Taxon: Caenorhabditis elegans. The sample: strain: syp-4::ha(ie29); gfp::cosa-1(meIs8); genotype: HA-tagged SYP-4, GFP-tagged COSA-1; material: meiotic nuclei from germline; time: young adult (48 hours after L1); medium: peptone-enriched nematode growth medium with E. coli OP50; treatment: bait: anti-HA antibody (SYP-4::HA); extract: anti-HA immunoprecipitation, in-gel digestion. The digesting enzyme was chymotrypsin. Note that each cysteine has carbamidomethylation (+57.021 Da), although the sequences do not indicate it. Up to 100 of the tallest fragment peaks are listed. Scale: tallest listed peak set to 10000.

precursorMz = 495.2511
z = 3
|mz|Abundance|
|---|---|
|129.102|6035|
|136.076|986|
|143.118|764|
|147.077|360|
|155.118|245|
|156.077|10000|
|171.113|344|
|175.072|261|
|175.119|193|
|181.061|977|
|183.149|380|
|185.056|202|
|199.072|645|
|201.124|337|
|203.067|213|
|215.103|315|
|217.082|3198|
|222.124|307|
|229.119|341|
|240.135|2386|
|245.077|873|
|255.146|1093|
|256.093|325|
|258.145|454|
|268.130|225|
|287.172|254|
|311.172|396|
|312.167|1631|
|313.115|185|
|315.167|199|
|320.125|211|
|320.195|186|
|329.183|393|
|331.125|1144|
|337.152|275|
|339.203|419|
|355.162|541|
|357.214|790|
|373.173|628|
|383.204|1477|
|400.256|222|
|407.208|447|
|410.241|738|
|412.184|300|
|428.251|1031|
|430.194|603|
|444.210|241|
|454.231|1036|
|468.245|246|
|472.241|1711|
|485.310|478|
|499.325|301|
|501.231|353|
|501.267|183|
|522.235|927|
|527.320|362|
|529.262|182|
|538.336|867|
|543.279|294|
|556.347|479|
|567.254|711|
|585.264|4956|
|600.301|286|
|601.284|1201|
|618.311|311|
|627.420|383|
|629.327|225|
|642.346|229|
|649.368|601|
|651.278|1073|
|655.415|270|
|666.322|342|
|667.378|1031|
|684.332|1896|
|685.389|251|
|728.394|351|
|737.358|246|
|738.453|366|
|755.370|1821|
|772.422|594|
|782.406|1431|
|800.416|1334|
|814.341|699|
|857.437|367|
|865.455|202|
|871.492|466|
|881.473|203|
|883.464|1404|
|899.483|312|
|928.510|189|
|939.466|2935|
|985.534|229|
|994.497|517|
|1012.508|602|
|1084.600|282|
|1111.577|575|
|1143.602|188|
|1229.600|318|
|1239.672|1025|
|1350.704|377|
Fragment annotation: {"156.077": "y1 +H", "255.146": "y2 +V", "312.167": "y3 +G", "383.204": "y4 +A", "585.264": "y6 +DS", "684.332": "y7 +V", "755.370": "y8 +A", "883.464": "y9 +K", "1012.508": "y10 +E", "1111.577": "y11 +V", "1239.672": "y12 +K", "245.077": "b2 +DE", "373.173": "b3 +K", "472.241": "b4 +V", "601.284": "b5 +E", "800.416": "b7 +KA", "899.483": "b8 +V", "1229.600": "b12", "567.254": "y6-H2O", "666.322": "y7-H2O", "737.358": "y8-H2O", "865.455": "y9-H2O", "994.497": "y10-H2O", "1350.704": "y13-H2O", "355.162": "b3-H2O", "454.231": "b4-H2O", "782.406": "b7-H2O", "881.473": "b8-H2O", "217.082": "a2", "772.422": "a7", "871.492": "a8", "143.118": "int(AV-CO)", "171.113": "int(AV)", "175.072": "int(DS-CO)", "185.056": "int(DS-H2O)", "201.124": "int(VE-CO)", "203.067": "int(DS)", "215.103": "int(VD)", "229.119": "int(VE)", "240.135": "int(EK-H2O)", "258.145": "int(EK)", "311.172": "int(EKA-H2O)", "315.167": "int(SAGV)", "329.183": "int(EKA)", "331.125": "int(DSAG)", "339.203": "int(EKV-H2O)", "357.214": "int(EKV)", "428.251": "int(VEKA)", "485.310": "int(KVEK)"}
Shortlist:
1) DEKVEKAVDSAGVH (prob. 99%)
Modified residues: none; Calculated monoisotopic mass: 1482.7314 Da; Precursor error: +0.0 ppm; Explained intensity: 65%; Bond coverage: 11 of 13; Protein: Small-subunit processome (CELE_F27C1.6, P91280); Protein positions: 443-456; Protein's organism: Caenorhabditis elegans; Order taken from the database: D1-E2, D9-S10